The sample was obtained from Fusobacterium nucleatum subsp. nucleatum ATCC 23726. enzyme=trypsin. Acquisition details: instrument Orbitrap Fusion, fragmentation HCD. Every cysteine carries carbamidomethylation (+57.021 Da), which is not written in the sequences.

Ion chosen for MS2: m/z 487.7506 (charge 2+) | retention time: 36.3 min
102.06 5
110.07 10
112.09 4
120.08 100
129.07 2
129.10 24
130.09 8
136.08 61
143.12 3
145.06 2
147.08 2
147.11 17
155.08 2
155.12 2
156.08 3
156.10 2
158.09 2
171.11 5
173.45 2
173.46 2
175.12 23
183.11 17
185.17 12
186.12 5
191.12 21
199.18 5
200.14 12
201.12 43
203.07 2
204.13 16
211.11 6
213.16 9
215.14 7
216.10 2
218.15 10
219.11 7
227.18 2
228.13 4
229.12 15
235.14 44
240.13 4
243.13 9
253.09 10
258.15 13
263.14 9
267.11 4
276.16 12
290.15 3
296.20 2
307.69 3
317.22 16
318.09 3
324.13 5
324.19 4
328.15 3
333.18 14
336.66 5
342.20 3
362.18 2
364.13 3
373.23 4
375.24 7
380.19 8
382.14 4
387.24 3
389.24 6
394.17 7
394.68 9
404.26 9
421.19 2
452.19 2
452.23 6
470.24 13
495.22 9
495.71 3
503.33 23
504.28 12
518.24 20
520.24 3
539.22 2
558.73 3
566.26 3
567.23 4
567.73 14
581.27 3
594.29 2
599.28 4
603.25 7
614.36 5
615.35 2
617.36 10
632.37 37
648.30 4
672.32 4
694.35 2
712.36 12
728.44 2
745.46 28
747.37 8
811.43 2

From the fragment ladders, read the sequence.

The precursor m/z of 487.7506 at charge 2+ translates to a neutral mass of 973.487 Da.

With water plus a proton (19.018) as the starting point, the y ladder from the C-terminus reads:
y1 147.11: +128.09 = K
y2 218.15: +71.04 = A
y3 333.18: +115.03 = maybe D
y4 470.24: +137.06 = H
y5 599.28: +129.04 = E
y6 712.36: +113.08 = L/I
y7 811.43: +99.07 = V
How far from the last y ion to MH+? 163.06 = Y

Putting the steps together: YVLEH{115.03}AK. This is not a full sequence. Mass does not tell L from I, so L stands for either.

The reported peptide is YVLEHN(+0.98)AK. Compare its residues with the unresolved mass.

N(+0.98) accounts for the 115.03 gap (calc. 115.027).
Its calculated mass is 973.487 Da, and the precursor gives 973.487.

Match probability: 0.99
Explained peaks:
102.06  imm E
110.07  imm H
129.10  y1-H2O
130.09  y1-NH3
136.08  imm Y
147.11  y1
200.14  y2-H2O
201.12  y2-NH3
218.15  y2
235.14  a2
263.14  b2
324.13  internal-HN(+0.98)A
324.19  internal-VLE-H2O
333.18  y3
342.20  internal-VLE
362.18  internal-LEH-H2O
364.13  internal-EHN(+0.98)-H2O
380.19  internal-LEH
382.14  internal-EHN(+0.98)
452.23  y4-H2O
470.24  y4
495.22  internal-LEHN(+0.98)
581.27  y5-H2O
599.28  y5
694.35  y6-H2O
712.36  y6
811.43  y7